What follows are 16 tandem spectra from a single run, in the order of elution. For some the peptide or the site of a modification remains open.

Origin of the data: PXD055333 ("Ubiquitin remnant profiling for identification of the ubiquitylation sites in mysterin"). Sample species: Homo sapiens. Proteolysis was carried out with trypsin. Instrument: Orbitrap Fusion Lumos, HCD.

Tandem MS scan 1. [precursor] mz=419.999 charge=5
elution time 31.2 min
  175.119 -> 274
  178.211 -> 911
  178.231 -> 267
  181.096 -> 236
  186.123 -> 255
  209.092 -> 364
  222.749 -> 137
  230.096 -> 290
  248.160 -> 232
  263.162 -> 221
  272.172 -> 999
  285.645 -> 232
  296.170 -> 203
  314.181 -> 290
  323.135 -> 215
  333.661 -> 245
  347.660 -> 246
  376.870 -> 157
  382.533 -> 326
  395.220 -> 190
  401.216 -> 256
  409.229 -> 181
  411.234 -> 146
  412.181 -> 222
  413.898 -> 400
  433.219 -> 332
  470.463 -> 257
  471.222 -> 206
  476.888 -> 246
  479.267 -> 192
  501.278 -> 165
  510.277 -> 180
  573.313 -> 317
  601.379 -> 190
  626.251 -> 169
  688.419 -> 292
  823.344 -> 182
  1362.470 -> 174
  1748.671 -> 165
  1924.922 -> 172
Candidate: GKQPPC(cam)PK(gg)C(cam)GHETQETK
Confidence: 0.85
Other candidates: none in contention
Calculated monoisotopic mass: 2094.9575 Da; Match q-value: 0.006; Taxon: Homo sapiens
What each peak is:
248.160 → y2 +TK
476.888 → y11^3+
186.123 → b2 +GK
314.181 → b3 +Q
411.234 → b4 +P
296.170 → b3-H2O

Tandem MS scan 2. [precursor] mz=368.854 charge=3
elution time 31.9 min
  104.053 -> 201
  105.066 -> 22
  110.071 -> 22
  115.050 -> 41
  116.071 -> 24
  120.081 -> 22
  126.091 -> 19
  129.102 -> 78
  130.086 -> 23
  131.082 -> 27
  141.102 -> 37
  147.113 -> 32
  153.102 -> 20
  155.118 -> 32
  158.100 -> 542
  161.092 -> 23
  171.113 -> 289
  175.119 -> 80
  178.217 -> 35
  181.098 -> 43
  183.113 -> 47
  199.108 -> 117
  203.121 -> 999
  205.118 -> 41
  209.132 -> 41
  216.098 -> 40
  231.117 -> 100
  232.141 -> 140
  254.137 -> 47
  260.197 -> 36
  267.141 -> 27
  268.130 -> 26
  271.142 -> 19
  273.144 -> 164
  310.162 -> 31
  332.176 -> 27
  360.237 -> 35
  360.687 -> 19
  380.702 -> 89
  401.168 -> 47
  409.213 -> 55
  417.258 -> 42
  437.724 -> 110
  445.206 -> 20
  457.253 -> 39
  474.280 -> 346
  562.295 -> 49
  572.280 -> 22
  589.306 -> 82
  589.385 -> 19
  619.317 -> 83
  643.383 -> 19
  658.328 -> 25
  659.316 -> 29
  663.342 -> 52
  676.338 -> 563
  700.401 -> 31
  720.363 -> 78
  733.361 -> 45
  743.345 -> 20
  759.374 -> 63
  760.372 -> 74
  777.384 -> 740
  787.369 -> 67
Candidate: MVPTSDK(gg)GR
Confidence: 0.99
Other candidates: none in contention
Calculated monoisotopic mass: 1103.5393 Da; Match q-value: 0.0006; Taxon: Homo sapiens
What each peak is:
175.119 → y1 +R
232.141 → y2 +G
474.280 → y3 +K(gg)
589.306 → y4 +D
676.338 → y5 +S
777.384 → y6 +T
437.724 → y7^2+ +P
231.117 → b2 +MV
457.253 → y3-NH3
572.280 → y4-NH3
658.328 → y5-H2O
659.316 → y5-NH3
759.374 → y6-H2O
310.162 → b3-H2O
203.121 → a2
171.113 → int(PT-CO)
181.098 → int(PT-H2O)
199.108 → int(PT)
401.168 → int(PTSD)
445.206 → int(SDK(gg))
104.053 → Imm-M

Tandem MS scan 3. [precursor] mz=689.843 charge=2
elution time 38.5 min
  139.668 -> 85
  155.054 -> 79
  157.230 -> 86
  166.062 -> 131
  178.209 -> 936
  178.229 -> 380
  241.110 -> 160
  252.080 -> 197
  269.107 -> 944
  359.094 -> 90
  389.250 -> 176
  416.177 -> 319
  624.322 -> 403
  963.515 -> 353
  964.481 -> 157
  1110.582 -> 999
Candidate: MHFESGSTLK(gg)K
Confidence: 0.60
Other candidates: MHFESGSTLKK(gg) (0.25)
Taxon: Homo sapiens
What each peak is (best match):
389.250 → y2 +K(gg)K
963.515 → y8
1110.582 → y9 +F
624.322 → y10^2+ +H
269.107 → b2 +MH
416.177 → b3 +F
241.110 → a2

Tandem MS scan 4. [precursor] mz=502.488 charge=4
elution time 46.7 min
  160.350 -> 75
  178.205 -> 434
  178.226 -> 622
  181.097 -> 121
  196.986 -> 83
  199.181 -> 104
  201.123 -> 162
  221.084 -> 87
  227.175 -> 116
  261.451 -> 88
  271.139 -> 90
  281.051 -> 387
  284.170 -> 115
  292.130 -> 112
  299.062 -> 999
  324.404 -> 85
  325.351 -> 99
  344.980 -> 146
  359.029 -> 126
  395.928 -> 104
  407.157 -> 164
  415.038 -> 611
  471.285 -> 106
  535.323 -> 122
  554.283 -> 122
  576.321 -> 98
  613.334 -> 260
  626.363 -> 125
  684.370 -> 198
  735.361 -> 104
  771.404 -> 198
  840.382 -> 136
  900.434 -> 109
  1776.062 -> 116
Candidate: YQDIEK(gg)ESESASELHK
Confidence: 0.90
Other candidates: none in contention
Calculated monoisotopic mass: 2005.9229 Da; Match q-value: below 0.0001; Taxon: Homo sapiens
What each peak is:
284.170 → y2 +HK
613.334 → y5 +SEL
684.370 → y6 +A
771.404 → y7 +S
900.434 → y8 +E
292.130 → b2 +YQ
407.157 → b3 +D

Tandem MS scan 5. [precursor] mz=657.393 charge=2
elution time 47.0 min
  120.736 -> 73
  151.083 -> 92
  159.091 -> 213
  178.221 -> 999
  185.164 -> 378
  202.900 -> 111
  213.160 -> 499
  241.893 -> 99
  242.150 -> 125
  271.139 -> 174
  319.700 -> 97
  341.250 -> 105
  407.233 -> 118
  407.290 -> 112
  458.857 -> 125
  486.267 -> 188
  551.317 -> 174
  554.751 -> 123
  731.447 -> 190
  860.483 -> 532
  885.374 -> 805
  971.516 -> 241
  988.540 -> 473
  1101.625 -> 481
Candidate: VLIQEK(gg)TQLK
Confidence: 0.65
Other candidates: VLIQEKTQLK(gg) (0.20)
Taxon: Homo sapiens
What each peak is (best match):
731.447 → y5
860.483 → y6 +E
988.540 → y7 +Q
1101.625 → y8 +I
551.317 → y8^2+
213.160 → b2 +VL
971.516 → y7-NH3
486.267 → y7-NH3^2+
185.164 → a2
242.150 → int(IQ)

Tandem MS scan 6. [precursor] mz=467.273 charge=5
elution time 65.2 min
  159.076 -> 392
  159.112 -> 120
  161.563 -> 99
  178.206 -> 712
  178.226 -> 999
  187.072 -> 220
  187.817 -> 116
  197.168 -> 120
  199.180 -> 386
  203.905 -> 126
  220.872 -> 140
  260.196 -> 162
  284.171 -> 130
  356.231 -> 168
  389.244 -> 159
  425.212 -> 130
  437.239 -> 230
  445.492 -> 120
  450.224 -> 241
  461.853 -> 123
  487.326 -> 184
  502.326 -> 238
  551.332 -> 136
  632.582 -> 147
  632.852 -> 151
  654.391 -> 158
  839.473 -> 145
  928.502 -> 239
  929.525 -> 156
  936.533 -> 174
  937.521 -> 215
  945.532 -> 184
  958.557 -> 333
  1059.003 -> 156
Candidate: ILSTIDRELLK(gg)PNASVALHK
Confidence: 0.90
Other candidates: none in contention
Calculated monoisotopic mass: 2331.3274 Da; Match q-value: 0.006; Taxon: Homo sapiens
What each peak is:
284.171 → y2 +HK
654.391 → y6
839.473 → y8 +NA
936.533 → y9 +P
928.502 → b8
199.180 → a2

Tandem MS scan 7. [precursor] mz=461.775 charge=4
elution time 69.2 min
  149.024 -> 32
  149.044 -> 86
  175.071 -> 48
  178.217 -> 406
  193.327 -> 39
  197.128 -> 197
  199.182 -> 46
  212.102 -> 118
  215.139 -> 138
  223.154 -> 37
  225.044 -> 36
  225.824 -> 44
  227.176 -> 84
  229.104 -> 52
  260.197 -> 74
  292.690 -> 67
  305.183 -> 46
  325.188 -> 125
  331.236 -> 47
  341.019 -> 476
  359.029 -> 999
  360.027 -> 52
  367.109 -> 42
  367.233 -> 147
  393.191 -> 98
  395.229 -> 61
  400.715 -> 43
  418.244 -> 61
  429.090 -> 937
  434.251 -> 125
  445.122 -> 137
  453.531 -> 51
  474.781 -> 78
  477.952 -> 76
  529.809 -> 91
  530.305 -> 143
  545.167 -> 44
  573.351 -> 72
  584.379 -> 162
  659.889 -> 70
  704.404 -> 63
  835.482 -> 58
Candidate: EIGLLK(gg)QLNHPNIIK
Confidence: 0.90
Other candidates: none in contention
Calculated monoisotopic mass: 1843.0680 Da; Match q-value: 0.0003; Taxon: Homo sapiens
What each peak is:
260.197 → y2 +IK
584.379 → y5 +PNI
292.690 → y5^2+
835.482 → y7 +NH
418.244 → y7^2+
474.781 → y8^2+ +L
659.889 → y10^2+ +K(gg)Q
477.952 → y11^3+ +L
704.404 → y6-NH3
530.305 → y9-NH3^2+
395.229 → b4-H2O
215.139 → a2

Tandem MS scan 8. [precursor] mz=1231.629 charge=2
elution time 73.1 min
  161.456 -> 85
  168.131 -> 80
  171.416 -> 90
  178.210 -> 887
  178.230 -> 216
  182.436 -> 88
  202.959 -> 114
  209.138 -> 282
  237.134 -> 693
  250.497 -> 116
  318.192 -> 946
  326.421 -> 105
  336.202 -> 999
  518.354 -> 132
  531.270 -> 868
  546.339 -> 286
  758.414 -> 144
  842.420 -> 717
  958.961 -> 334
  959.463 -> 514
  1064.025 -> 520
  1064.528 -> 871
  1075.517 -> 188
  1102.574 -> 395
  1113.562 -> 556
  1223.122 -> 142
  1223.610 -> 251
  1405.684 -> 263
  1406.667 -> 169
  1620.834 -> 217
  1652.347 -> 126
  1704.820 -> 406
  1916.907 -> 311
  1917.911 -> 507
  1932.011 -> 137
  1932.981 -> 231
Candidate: HVVPLPDGK(gg)STDFLPVDC(cam)PVR
Confidence: 0.90
Other candidates: none in contention
Calculated monoisotopic mass: 2461.2424 Da; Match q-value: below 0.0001; Taxon: Homo sapiens
What each peak is:
531.270 → y4
842.420 → y7 +PVD
1102.574 → y9 +FL
1405.684 → y12 +STD
1704.820 → y14 +GK(gg)
1916.907 → y16 +PD
958.961 → y16^2+
1064.025 → y18^2+ +PL
1113.562 → y19^2+ +V
237.134 → b2 +HV
336.202 → b3 +V
546.339 → b5 +PL
758.414 → b7 +PD
1620.834 → b14
1932.011 → b17 +PVD
318.192 → b3-H2O
209.138 → a2
1223.122 → p-NH3^2+
959.463 → y16^2+ 13C
1064.528 → y18^2+ 13C
1917.911 → y16 13C

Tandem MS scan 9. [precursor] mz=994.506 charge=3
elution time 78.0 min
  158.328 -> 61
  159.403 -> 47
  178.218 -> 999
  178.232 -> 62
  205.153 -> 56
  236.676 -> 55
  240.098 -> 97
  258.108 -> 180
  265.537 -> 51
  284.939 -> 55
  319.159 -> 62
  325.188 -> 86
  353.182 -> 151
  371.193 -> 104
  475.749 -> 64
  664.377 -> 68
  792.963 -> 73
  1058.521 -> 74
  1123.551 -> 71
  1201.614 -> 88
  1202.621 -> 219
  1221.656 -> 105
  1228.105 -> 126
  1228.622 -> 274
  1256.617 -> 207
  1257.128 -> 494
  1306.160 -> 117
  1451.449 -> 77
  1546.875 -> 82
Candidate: EQIVGPLESPVEDSLWPYK(gg)GRPENK
Confidence: 0.90
Other candidates: none in contention
Calculated monoisotopic mass: 2980.4930 Da; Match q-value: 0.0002; Taxon: Homo sapiens
What each peak is:
1202.621 → y9
1058.521 → y17^2+
1228.105 → y20^2+ +PLE
1256.617 → y21^2+ +G
1306.160 → y22^2+ +V
258.108 → b2 +EQ
371.193 → b3 +I
240.098 → b2-H2O
353.182 → b3-H2O
1257.128 → y21^2+ 13C

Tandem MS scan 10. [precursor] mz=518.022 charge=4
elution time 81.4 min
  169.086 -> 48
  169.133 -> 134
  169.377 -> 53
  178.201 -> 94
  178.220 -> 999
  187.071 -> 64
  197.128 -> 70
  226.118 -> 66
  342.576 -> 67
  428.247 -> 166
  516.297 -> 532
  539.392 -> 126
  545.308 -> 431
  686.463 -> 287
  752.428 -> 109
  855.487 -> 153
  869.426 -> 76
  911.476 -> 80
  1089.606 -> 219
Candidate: ADDGFHLLLMTPK(gg)PMIR
Confidence: 0.90
Other candidates: none in contention
Calculated monoisotopic mass: 2068.0598 Da; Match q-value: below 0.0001; Taxon: Homo sapiens
What each peak is:
516.297 → y4
855.487 → y6 +PK(gg)
428.247 → y6^2+
187.071 → b2 +AD
869.426 → b8

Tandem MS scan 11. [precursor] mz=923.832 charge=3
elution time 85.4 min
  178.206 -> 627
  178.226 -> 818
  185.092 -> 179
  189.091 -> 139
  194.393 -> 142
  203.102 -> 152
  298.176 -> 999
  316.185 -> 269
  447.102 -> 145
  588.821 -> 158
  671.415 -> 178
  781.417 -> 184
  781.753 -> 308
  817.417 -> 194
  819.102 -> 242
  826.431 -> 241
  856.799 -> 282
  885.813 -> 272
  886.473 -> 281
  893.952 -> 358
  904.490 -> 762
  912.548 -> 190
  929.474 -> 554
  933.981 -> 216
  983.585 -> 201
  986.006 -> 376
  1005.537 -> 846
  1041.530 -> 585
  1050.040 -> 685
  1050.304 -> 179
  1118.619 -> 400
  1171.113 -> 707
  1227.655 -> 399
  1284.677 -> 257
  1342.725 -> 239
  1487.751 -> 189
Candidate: TTLLK(gg)QLASEDISHITPTQGFNIK
Confidence: 0.90
Other candidates: none in contention
Calculated monoisotopic mass: 2768.4709 Da; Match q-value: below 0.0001; Taxon: Homo sapiens
What each peak is:
904.490 → y8
1005.537 → y9 +T
1118.619 → y10 +I
1342.725 → y12 +SH
893.952 → y16^2+
929.474 → y17^2+ +A
986.006 → y18^2+ +L
1050.040 → y19^2+ +Q
1171.113 → y20^2+ +K(gg)
1227.655 → y21^2+ +L
203.102 → b2 +TT
316.185 → b3 +L
671.415 → b5 +LK(gg)
912.548 → b7 +QL
983.585 → b8 +A
826.431 → b14^2+
886.473 → y8-H2O
1041.530 → y19-NH3^2+
185.092 → b2-H2O
298.176 → b3-H2O
817.417 → b14-H2O^2+

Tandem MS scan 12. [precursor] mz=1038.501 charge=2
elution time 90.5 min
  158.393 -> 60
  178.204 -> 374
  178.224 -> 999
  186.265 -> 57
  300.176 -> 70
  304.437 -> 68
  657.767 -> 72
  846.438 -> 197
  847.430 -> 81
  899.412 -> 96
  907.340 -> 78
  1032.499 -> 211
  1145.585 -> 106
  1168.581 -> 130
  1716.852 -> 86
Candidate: (ac)-MDASLEK(gg)IADPTLAEMGK
Confidence: 0.60
Other candidates: none in contention
What each peak is:
846.438 → y8
1032.499 → y10 +AD
1145.585 → y11 +I
1716.852 → y15

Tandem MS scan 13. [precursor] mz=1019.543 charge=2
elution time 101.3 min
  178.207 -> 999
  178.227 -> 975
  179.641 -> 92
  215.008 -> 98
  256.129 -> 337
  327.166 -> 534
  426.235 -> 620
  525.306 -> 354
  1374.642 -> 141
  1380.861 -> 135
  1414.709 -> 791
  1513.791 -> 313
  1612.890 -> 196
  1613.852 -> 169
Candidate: (ac)-AAAAVVVPAEWIK(gg)NWEK
Confidence: 0.75
Other candidates: (ac)-AAAAVVVPAEWIKNWEK(gg) (0.15)
Taxon: Homo sapiens
What each peak is (best match):
1414.709 → y10
1513.791 → y11 +V
256.129 → b3 +(ac)-AAA
327.166 → b4 +A
426.235 → b5 +V
525.306 → b6 +V

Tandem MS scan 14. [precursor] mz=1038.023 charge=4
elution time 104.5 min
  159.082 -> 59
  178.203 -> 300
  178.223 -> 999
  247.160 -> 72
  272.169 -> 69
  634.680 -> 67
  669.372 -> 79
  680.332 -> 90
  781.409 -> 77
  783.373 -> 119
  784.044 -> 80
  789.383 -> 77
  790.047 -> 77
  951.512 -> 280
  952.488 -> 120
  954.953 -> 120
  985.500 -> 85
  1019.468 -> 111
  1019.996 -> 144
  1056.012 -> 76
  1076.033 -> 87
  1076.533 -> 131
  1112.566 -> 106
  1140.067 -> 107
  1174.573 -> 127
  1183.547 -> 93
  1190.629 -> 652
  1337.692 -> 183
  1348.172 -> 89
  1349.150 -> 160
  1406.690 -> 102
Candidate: VFEK(gg)HDQDRDGALSPVELQSLFSVFPAAPWGPELPR
Confidence: 0.90
Other candidates: none in contention
Calculated monoisotopic mass: 4148.0756 Da; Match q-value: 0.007; Taxon: Homo sapiens
What each peak is:
272.169 → y2 +PR
951.512 → y8
1190.629 → y11 +PAA
1337.692 → y12 +F
954.953 → b16^2+
1019.468 → b17^2+ +E
1076.033 → b18^2+ +L
1140.067 → b19^2+ +Q
789.383 → b20^3+ +S
1406.690 → b24^2+
1076.533 → y10-NH3
1112.566 → y20-NH3^2+
1174.573 → b20-H2O^2+
1348.172 → b23-H2O^2+

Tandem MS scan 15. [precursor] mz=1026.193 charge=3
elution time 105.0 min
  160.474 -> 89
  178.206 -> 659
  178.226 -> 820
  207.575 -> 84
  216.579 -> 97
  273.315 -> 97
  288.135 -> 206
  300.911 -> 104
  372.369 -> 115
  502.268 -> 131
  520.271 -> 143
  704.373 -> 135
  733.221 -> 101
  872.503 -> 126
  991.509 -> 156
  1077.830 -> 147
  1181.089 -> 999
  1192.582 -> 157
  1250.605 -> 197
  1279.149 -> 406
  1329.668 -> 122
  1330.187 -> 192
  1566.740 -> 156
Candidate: ASFITPVPGGVGPMTVAMLMQSTVESAK(gg)R
Confidence: 0.60
Other candidates: none in contention
What each peak is:
704.373 → y5
991.509 → y8 +STV
1250.605 → y10 +MQ
1181.089 → y22^2+
1279.149 → y24^2+ +PV
1329.668 → y25^2+ +T
520.271 → b5
288.135 → b3-H2O
502.268 → b5-H2O

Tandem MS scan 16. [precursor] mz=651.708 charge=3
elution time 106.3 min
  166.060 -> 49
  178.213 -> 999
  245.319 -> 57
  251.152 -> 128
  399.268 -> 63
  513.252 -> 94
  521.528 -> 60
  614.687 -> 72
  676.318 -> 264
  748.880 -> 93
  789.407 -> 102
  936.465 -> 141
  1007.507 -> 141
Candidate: LHLLDKLLAFLYSGGHR
Confidence: 0.90
Other candidates: none in contention
Calculated monoisotopic mass: 1952.0996 Da; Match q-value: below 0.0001; Taxon: Homo sapiens
What each peak is:
513.252 → y5
676.318 → y6 +Y
789.407 → y7 +L
936.465 → y8 +F
1007.507 → y9 +A
251.152 → b2 +LH